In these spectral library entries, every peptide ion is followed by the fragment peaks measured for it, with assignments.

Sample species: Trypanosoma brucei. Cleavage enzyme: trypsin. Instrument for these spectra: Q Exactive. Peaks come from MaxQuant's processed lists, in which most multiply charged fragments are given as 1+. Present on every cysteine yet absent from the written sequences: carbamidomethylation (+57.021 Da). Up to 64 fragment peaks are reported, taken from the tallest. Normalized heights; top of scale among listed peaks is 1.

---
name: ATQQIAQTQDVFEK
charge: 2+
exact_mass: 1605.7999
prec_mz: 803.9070
mz: [101.072,110.072,120.081,129.066,129.103,130.065,130.087,136.076,138.055,138.847,140.193,147.077,147.113,155.082,159.349,173.093,175.119,213.087,226.156,230.114,239.114,240.097,242.185,243.136,244.165,257.125,270.145,283.141,315.165,318.178,353.185,358.175,423.224,429.209,499.152,515.870,522.288,533.076,552.944,554.555,577.395,582.266,583.261,588.945,613.755,614.729,614.832,625.085,637.313,640.376,656.360,670.925,707.178,708.296,780.485,796.451,866.418,934.223,953.780,953.972,977.461,994.461,1065.522,1178.594]
rel: [0.57,0.35,0.06,0.08,1.00,0.11,0.15,0.99,0.12,0.06,0.06,0.08,0.27,0.28,0.06,0.13,0.11,0.12,0.06,0.07,0.07,0.11,0.06,0.12,0.12,0.37,0.07,0.26,0.07,0.09,0.06,0.11,0.51,0.41,0.08,0.08,0.26,0.08,0.48,0.08,0.10,0.09,0.28,0.18,0.09,0.66,0.07,0.52,0.08,0.13,0.06,0.07,0.19,0.09,0.21,0.16,0.34,0.13,0.12,0.12,0.14,0.27,0.92,0.35]
ion: ["immonium Q",null,"immonium F",null,"y1-H2O",null,"y1-NH3",null,null,null,null,null,"y1","b2-H2O",null,"b2",null,null,null,null,null,null,null,null,null,null,null,"b3-H2O",null,null,null,null,"y3","b4",null,null,"y4",null,null,null,null,null,null,null,null,null,null,null,"y5",null,null,null,null,null,null,null,"y7",null,null,null,"y8-NH3",null,"y9","y10"]
ID confidence: 0.99

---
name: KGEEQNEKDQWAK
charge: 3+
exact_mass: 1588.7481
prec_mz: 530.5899
mz: [101.072,101.108,102.056,110.072,120.081,129.066,129.103,130.066,130.087,132.077,136.076,147.077,147.113,159.077,159.092,169.097,175.120,187.072,187.108,218.150,226.082,240.098,243.109,244.093,266.161,272.172,404.229,427.182,443.726,444.219,461.238,515.261,532.289,555.241,572.270,615.358,647.315,669.289,687.309,767.422,775.409,798.322,815.438,817.409,819.422,904.451,930.472,1018.489,1041.441,1058.592,1129.528,1146.544,1169.510,1186.537,1257.582,1275.592,1327.589,1344.609,1426.619,1443.641,1461.658,1555.711,1572.731,1589.757]
rel: [0.07,0.04,0.15,0.08,0.04,0.05,1.00,0.15,0.25,0.05,0.04,0.04,0.37,0.04,0.19,0.04,0.06,0.09,0.04,0.20,0.06,0.05,0.05,0.08,0.04,0.09,0.08,0.04,0.05,0.08,0.04,0.06,0.11,0.06,0.04,0.04,0.26,0.05,0.04,0.06,0.20,0.04,0.07,0.16,0.11,0.06,0.05,0.06,0.07,0.38,0.11,0.04,0.04,0.08,0.10,0.10,0.04,0.08,0.08,0.13,0.62,0.08,0.60,0.49]
ion: ["immonium Q","a1","immonium E",null,null,null,"y1-H2O",null,"y1-NH3",null,null,null,"y1","internal GE-CO","immonium W","b2-NH3",null,"internal GE",null,"y2","internal NE-H2O",null,"internal QN","internal NE",null,null,"y3","b4-NH3","y7-H2O++","y7-NH3++",null,"y4-NH3","y4","b5-NH3","b5",null,"y5","b6-NH3",null,null,"y6","b7-NH3",null,null,null,"y7",null,"y8","b9-NH3",null,"y9-NH3","y9","b10-NH3","b10","y10-H2O","y10",null,null,"b12-NH3","b12","y12",null,null,"p"]
ID confidence: 0.99

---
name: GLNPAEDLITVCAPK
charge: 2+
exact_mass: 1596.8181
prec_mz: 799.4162
mz: [101.072,102.055,110.072,120.081,129.103,130.087,136.076,141.103,143.118,147.113,155.082,169.098,171.113,171.149,175.120,185.092,185.129,186.124,187.072,187.145,201.124,212.103,215.139,227.103,228.135,244.166,265.117,285.157,298.140,303.178,315.203,355.163,413.167,468.248,475.234,481.259,509.253,526.251,574.303,628.345,675.350,709.350,741.424,779.372,788.436,808.416,863.402,894.404,901.512,921.495,945.479,976.487,1016.556,1017.536,1023.452,1121.572,1145.595,1173.625,1208.603,1216.615,1305.658,1309.617,1313.681,2096.957]
rel: [0.18,0.19,0.44,0.45,0.68,0.13,0.63,0.19,0.45,0.23,0.15,0.29,0.28,0.27,0.48,0.11,0.14,0.12,0.15,0.29,0.14,0.15,0.36,0.13,0.11,0.44,0.22,0.15,0.18,0.31,0.12,0.16,0.20,0.11,0.31,0.18,0.19,0.13,0.13,0.51,0.55,0.20,0.19,0.15,0.41,0.25,0.30,0.16,0.14,0.13,0.15,0.15,0.25,0.12,0.22,0.11,0.39,0.11,0.26,0.14,0.35,0.13,1.00,0.13]
ion: [null,"immonium E",null,null,"y1-H2O","y1-NH3",null,null,"a2","y1",null,null,"b2",null,null,null,null,null,null,null,null,null,null,null,null,"y2",null,"b3","internal PAE",null,"y3",null,"internal PAED",null,"y4",null,null,"internal PAEDL","y5",null,"y6",null,null,null,"y7",null,null,null,"y8",null,null,null,"y9",null,null,null,"y10",null,null,null,null,null,"y12",null]
ID confidence: 0.99

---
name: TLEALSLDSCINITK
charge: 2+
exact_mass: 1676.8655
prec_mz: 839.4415
mz: [101.072,102.056,110.072,120.081,129.066,129.103,130.065,130.086,133.043,136.076,147.113,159.092,173.129,175.119,183.150,185.166,187.144,197.128,200.103,201.124,208.071,212.103,215.139,216.099,228.135,243.133,244.093,244.166,248.160,258.160,286.155,328.196,329.183,344.184,359.202,376.150,397.207,415.217,445.277,472.699,522.730,599.822,602.245,701.293,701.974,721.382,749.388,792.430,819.396,835.444,879.451,944.388,950.488,977.497,1043.450,1049.559,1063.533,1110.546,1143.541,1150.569,1151.548,1263.643,1281.670,1291.540]
rel: [0.12,0.09,0.27,0.56,0.07,0.78,0.07,0.37,0.25,1.00,0.46,0.28,0.12,0.26,0.09,0.08,0.77,0.19,0.30,0.16,0.08,0.07,0.61,0.07,0.09,0.10,0.07,0.10,0.15,0.15,0.08,0.08,0.09,0.14,0.17,0.12,0.09,0.12,0.11,0.09,0.07,0.07,0.22,0.07,0.08,0.37,0.13,0.27,0.07,0.11,0.11,0.58,0.85,0.07,0.69,0.13,0.31,0.28,0.07,0.37,0.09,0.10,0.68,0.14]
ion: [null,"immonium E",null,null,null,"y1-H2O",null,"y1-NH3","immonium C(cam)",null,"y1",null,null,null,null,null,"a2","b2-H2O",null,null,null,null,"b2",null,null,null,null,null,"y2",null,null,null,"internal NIT","b3",null,null,"b4-H2O","b4",null,null,null,null,null,null,null,null,null,null,null,"y7",null,null,null,null,null,null,"y9",null,null,"y10",null,"y11",null,null]
ID confidence: 0.99